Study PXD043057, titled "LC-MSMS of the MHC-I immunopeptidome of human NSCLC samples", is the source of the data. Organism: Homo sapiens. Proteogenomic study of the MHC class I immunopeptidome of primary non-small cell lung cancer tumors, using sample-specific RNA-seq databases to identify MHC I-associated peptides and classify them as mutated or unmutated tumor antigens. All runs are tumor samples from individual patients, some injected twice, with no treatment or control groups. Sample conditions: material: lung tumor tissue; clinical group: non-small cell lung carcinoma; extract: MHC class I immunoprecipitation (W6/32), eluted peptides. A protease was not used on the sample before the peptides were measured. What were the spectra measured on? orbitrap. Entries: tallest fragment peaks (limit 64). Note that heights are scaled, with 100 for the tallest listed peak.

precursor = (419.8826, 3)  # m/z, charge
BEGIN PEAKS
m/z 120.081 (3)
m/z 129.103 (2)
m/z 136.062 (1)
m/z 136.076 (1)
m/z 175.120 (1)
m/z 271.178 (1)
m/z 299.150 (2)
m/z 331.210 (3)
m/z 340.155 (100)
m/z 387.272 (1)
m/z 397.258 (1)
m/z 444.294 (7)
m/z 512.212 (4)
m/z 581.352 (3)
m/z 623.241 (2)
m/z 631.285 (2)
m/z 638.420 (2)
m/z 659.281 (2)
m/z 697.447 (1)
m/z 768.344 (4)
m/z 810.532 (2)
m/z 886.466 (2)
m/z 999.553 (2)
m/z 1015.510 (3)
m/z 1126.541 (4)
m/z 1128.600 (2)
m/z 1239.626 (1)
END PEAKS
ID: EEDRFHGVRL
Certainty: very high
Modifications: none; Chemical formula: C54H84N18O17; Calculated monoisotopic mass: 1256.6262 Da; Precursor mass error: -0.2 ppm; Intensity explained: 17%; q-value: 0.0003; Taxon: Homo sapiens; Measured neutral mass: 1256.626 Da; Order taken from the database: D3-F5, V8-R9
Annotated peaks: F immonium = 120.081, y(2)-NH3 = 271.178, y(3) = 387.272, y(4) = 444.294, b(4)-H2O = 512.212, y(5) = 581.352, b(5)-H2O = 659.281, y(8) = 999.553, b(9) = 1126.541, y(9) = 1128.600